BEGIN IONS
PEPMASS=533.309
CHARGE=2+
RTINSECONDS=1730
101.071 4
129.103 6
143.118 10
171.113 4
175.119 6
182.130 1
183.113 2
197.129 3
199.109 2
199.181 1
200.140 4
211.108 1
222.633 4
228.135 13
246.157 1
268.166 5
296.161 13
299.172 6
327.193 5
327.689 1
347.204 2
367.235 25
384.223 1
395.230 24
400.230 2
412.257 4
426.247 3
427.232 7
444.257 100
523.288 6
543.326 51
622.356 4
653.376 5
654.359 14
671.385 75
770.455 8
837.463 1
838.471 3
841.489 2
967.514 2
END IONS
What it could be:
1) [Gln->pyro-Glu]-QLAVQVPTAR, probability 99%
PTMs: cyclisation to pyroglutamate on the N-terminus
Formula: C47H80N14O14
Monoisotopic mass: 1064.5978 Da
Share of listed intensity explained: 94%
Backbone bonds with an ion: 8 of 9
Source protein: Methyl-coenzyme M reductase subunit beta (mcrB, Q6LWZ9)
Residues: 111-120
Assigned peaks:
101.071: immonium Q
143.118: int AV-CO
171.113: int AV
175.119: y(1)
197.129: a(2)
199.109: int PT
200.140: int VQ-CO
228.135: int VQ
246.157: y(2)
268.166: a(3)
296.161: b(3)
299.172: int AVQ
327.193: y(6)-H2O^2
347.204: y(3)
367.235: a(4)
395.230: b(4)
412.257: int LAVQ
426.247: y(4)-H2O
427.232: y(4)-NH3
444.257: y(4)
523.288: b(5)
543.326: y(5)
622.356: b(6)
653.376: y(6)-H2O
654.359: y(6)-NH3
671.385: y(6)
770.455: y(7)
841.489: y(8)

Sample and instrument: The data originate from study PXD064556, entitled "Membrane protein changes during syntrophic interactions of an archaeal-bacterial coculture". Species listed for the study: Nitratidesulfovibrio vulgaris str. Hildenborough and Methanococcus maripaludis S2. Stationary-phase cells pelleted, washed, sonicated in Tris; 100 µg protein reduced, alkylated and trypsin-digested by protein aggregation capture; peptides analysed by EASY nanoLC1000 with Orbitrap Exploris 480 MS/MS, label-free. The sample: treatment: monoculture; material: whole cells; medium: CCMA medium, anaerobic, 37 °C; time: stationary phase. Digestion was done with trypsin. The spectra come from Orbitrap Exploris 480, and fragmentation was by HCD.